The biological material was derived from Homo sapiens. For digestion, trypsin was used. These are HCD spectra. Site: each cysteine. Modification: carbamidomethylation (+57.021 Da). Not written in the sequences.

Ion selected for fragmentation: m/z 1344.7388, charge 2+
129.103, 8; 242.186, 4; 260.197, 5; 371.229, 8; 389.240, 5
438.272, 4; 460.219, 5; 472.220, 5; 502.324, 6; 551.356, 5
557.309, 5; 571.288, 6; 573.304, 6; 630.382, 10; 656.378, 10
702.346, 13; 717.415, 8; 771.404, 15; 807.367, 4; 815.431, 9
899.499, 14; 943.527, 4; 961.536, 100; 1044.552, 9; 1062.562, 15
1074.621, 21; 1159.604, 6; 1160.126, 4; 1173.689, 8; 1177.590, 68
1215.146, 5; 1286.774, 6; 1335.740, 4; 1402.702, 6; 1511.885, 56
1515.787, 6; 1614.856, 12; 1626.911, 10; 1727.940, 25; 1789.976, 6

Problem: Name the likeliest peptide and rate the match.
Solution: IKEWVDKYDPGALVIPFSGALELK
Confidence in the match: very strong
Competing matches: none in contention

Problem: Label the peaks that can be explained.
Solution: 129.103 y(1)-H2O | 242.186 b(2) | 260.197 y(2) | 371.229 b(3) | 389.240 y(3) | 438.272 internal PGALV | 460.219 internal PFSGA | 502.324 y(4) | 551.356 internal PGALVI | 557.309 b(4) | 573.304 internal PFSGAL | 630.382 y(6) | 656.378 b(5) | 717.415 y(7) | 771.404 b(6) | 899.499 b(7) | 943.527 y(9)-H2O | 961.536 y(9) | 1044.552 b(8)-H2O | 1062.562 b(8) | 1074.621 y(10) | 1173.689 y(11) | 1177.590 b(9) | 1215.146 b(22)++ | 1286.774 y(12) | 1335.740 parent-H2O++ | 1402.702 b(12) | 1511.885 y(15) | 1515.787 b(13) | 1614.856 b(14) | 1626.911 y(16) | 1727.940 b(15) | 1789.976 y(17)

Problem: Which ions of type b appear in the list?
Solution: b2, b3, b4, b5, b6, b7, b8, b9, b12, b13, b14, b15 and b22.

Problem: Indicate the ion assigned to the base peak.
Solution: m/z 961.536 is due to y(9), that is, the last 9 residues (PFSGALELK), charge 1+.

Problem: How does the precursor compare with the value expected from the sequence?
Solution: Calc. m/z 1344.7360, error +2.1 ppm.